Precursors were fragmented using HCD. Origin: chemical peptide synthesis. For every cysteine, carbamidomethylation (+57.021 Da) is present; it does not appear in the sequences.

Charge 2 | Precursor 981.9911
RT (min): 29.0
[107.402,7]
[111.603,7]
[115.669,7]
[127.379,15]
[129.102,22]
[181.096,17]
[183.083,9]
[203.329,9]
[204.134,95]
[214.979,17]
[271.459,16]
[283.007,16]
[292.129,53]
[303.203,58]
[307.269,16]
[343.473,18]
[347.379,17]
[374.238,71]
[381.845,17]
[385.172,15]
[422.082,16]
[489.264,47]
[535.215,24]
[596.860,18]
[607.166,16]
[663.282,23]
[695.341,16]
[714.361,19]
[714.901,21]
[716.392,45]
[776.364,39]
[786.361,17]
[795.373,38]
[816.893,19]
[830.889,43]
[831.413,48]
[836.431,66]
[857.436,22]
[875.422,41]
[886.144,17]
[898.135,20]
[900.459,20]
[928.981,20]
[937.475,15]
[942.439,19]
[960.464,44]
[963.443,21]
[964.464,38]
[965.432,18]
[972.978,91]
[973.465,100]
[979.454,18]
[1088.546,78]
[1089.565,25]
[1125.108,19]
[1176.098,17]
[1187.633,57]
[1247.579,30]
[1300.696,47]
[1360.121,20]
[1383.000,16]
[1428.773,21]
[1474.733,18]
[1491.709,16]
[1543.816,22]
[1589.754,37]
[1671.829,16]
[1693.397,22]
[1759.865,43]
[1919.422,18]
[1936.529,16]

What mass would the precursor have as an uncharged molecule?
1961.968 Da, obtained as 2 × (m/z − 1.00728).

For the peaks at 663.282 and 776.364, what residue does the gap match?
Measured gap 113.082 versus residue mass 113.084: a match to leucine or isoleucine (L/I).

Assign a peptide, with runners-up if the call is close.
YQQDQLVKEDNIDAVGK
Conf.: 99%

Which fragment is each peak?
129.102	y1-18
204.134	y2
292.129	b2
303.203	y3
374.238	y4
489.264	y5
535.215	b4
663.282	b5
714.901	y13^2
716.392	y7
776.364	b6
786.361	b13-18^2
795.373	b13^2
830.889	b14^2
831.413	y8
836.431	y15^2
875.422	b7
900.459	y16^2
942.439	y9-18
960.464	y9
972.978	parent-18^2
973.465	parent-17^2
1088.546	y10
1187.633	y11
1247.579	b10
1300.696	y12
1428.773	y13
1474.733	b12
1543.816	y14
1589.754	b13
1671.829	y15
1759.865	b15

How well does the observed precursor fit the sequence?
Calculated m/z: 981.9920; error: -0.9 ppm.

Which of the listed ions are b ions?
b2, b4, b5, b6, b7, b10, b12, b13, b14 and b15.

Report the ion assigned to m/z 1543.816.
m/z 1543.816 represents y14, namely the last 14 residues (DQLVKEDNIDAVGK), charge 1+.